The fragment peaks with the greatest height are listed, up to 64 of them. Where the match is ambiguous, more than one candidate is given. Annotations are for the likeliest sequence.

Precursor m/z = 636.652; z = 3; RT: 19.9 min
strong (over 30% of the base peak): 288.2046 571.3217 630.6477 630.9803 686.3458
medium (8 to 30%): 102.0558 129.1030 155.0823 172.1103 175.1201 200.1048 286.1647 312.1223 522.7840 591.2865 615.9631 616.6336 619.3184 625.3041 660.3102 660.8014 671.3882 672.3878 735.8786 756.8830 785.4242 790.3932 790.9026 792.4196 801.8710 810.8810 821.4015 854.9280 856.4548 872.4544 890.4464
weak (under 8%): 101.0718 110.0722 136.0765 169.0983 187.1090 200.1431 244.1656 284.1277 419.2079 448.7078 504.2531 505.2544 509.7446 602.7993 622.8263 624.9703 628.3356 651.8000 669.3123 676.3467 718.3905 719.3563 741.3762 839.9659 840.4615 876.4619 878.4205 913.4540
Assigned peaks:
- 175.1201: y1
- 288.2046: y2
- 571.3217: y5
- 286.1647: y5^2
- 686.3458: y6
- 785.4242: y7
- 872.4544: y8
- 676.3467: y12^2
- 790.3932: y14^2
- 854.9280: y15^2
- 890.4464: y16^2
- 200.1048: b2
- 669.3123: b12^2
- 810.8810: b15^2
- 312.1223: b3-NH3
- 509.7446: b9-H2O^2
- 602.7993: b11-H2O^2
- 660.3102: b12-H2O^2
- 660.8014: b12-NH3^2
- 801.8710: b15-H2O^2
- 101.0718: a1
- 172.1103: a2
- 630.6477: precursor-H2O^3
- 630.9803: precursor-NH3^3
- 169.0983: internal PA
- 187.1090: internal VS
- 284.1277: internal DPA
- 102.0558: imm. E
Peptide call: QAEVEKETVSVDPADLR, carrying a sodium ion in place of a proton (+21.982 Da) at an undetermined site - good
Taxon: Acididesulfobacillus acetoxydans
Precursor neutral mass: 1906.934 Da

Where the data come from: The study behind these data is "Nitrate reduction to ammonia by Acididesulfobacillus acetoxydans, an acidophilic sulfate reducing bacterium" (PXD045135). Species: Acididesulfobacillus acetoxydans. Experimental condition: strain: DSM 29876; material: cells; medium: anoxic basal medium with glycerol and yeast extract; time: mid-exponential phase; treatment: sulfate as electron acceptor (20 mM sulfate). Digest: trypsin. Setup: Orbitrap Exploris 480, HCD.